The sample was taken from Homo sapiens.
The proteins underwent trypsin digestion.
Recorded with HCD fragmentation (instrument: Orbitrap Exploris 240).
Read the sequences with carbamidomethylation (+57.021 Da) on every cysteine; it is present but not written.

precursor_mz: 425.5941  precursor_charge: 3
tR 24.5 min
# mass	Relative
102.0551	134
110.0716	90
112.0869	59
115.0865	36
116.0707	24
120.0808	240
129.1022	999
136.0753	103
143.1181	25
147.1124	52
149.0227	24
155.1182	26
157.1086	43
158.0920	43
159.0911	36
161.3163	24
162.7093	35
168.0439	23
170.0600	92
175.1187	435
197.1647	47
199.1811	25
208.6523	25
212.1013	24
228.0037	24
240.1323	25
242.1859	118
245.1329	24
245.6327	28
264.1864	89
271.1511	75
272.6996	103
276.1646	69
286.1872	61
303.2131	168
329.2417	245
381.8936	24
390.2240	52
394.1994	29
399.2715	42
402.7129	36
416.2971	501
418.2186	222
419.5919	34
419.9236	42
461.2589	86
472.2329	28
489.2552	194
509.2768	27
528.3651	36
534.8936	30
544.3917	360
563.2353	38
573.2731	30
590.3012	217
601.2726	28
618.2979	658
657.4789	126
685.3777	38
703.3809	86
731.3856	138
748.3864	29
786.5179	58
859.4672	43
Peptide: RNFAELKIKR (confident, 99%)
PTMs: none
Precursor error: -1.1 ppm
Intensity explained: 67%
Backbone bonds with an ion: 8 of 9
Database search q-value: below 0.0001
From protein: Large ribosomal subunit protein uL30 (RPL7, P18124)
Taxon: Homo sapiens
Measured neutral mass: 1273.760 Da
Stretches of unproven order: R1-N2
Interpreted peaks: imm. E (102.0551), imm. R-NH3 (112.0869), imm. F (120.0808), y1-H2O+ (157.1086), y1-NH3+ (158.0920), y1+ (175.1187), y3++ (208.6523), LK internal (242.1859), b4++ (245.1329), y4-NH3++ (264.1864), b2+ (271.1511), y4++ (272.6996), y2-NH3+ (286.1872), y2+ (303.2131), y5++ (329.2417), a3+ (390.2240), y3-NH3+ (399.2715), y3+ (416.2971), b3+ (418.2186), p-H2O+++ (419.5919), p-H2O+++ 13C (419.9236), a4+ (461.2589), b4-NH3+ (472.2329), b4+ (489.2552), y4+ (544.3917), a5+ (590.3012), b5-NH3+ (601.2726), b5+ (618.2979), y5+ (657.4789), b6+ (731.3856), y6+ (786.5179)